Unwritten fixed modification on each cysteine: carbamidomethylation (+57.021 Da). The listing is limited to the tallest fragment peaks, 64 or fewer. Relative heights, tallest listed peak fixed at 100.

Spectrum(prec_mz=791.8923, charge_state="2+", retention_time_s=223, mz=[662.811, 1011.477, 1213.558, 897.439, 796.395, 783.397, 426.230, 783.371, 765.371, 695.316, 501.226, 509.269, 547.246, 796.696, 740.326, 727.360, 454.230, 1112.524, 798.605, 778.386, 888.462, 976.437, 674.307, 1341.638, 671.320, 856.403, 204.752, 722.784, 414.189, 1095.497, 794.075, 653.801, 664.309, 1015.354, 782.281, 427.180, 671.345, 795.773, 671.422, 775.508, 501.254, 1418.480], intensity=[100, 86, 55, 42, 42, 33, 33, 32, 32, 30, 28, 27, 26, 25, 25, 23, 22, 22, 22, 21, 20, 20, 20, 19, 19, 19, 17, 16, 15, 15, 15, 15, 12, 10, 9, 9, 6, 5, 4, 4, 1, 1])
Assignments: 796.395 [y7], 897.439 [y8 +T], 1011.477 [y9 +N], 1112.524 [y10 +T], 1213.558 [y11 +T], 1341.638 [y12 +Q], 671.320 [y12 2+], 778.386 [y7-H2O], 1095.497 [y10-NH3], 662.811 [y12-NH3 2+], 454.230 [b4-NH3], 783.371 [precursor-NH3 2+]
Possible identities: {"LQQTTNTTSTQMTK": "highly likely, 90%"}
Modifications: none
Calculated mass: 1581.7668 Da
Bond coverage: 6 of 13
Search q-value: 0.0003
Protein's organism: Mus musculus
Stretches of unproven order: L1-Q2, T8-K14

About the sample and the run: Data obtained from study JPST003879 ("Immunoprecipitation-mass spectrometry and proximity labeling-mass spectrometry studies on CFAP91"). Sample species: Mus musculus. The study asks which proteins interact with or lie close to the radial spoke 3 protein CFAP91 in mouse testis and sperm. Testis lysates from wild-type mice and from Cfap91 knockout mice rescued with a CFAP91-BioID2-3xFLAG transgene were immunoprecipitated with anti-FLAG. Sperm from the same genotypes were biotin-labelled and streptavidin pull-downs were analysed by LC-MS/MS. Sample conditions: method: nanoLC-MS/MS, timsTOF Pro. Proteins were subjected to digestion with trypsin.